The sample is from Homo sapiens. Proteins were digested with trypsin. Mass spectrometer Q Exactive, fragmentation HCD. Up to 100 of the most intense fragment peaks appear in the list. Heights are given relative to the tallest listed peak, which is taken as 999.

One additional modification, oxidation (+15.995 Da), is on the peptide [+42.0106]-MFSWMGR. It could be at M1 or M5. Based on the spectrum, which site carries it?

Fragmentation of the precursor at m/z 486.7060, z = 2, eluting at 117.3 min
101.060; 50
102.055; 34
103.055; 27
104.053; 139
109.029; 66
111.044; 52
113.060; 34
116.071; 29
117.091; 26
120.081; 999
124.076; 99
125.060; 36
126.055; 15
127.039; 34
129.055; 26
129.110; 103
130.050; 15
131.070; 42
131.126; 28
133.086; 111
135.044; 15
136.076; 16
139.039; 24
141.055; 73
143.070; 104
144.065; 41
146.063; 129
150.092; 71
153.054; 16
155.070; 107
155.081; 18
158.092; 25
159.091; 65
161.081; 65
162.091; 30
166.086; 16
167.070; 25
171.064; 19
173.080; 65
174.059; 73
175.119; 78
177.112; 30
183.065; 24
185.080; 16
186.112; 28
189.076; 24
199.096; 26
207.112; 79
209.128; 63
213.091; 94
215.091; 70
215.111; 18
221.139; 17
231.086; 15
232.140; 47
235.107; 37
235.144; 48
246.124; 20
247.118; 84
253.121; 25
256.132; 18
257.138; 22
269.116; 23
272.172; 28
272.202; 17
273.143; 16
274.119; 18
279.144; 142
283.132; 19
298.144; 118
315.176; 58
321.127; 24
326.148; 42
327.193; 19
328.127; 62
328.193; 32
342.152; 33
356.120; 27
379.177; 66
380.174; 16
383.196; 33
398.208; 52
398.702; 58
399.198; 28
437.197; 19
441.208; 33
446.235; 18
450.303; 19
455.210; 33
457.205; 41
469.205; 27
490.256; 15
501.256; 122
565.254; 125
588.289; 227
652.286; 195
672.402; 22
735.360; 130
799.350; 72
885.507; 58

Answer: M5 ([+42.0106]-MFSWM[+15.9949]GR). The ion evidence from b_1 at 174.059, y_4 at 565.254 and y_5 at 652.286 matches a modified M5 and not a modification on M1.

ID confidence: 0.99
Annotated peaks: 175.119 [y_1 +R], 232.140 [y_2 +G], 379.177 [y_3 +M[+15.9949]], 565.254 [y_4 +W], 283.132 [y_4^2], 652.286 [y_5 +S], 799.350 [y_6 +F], 174.059 [b_1 +[+42.0106]-M], 321.127 [b_2 +F], 158.092 [y_1-NH3], 215.111 [y_2-NH3], 315.176 [y_3-CH4SO], 501.256 [y_4-CH4SO], 588.289 [y_5-CH4SO], 735.360 [y_6-CH4SO], 146.063 [a_1], 104.053 [immonium M], 120.081 [immonium F], 159.091 [immonium W]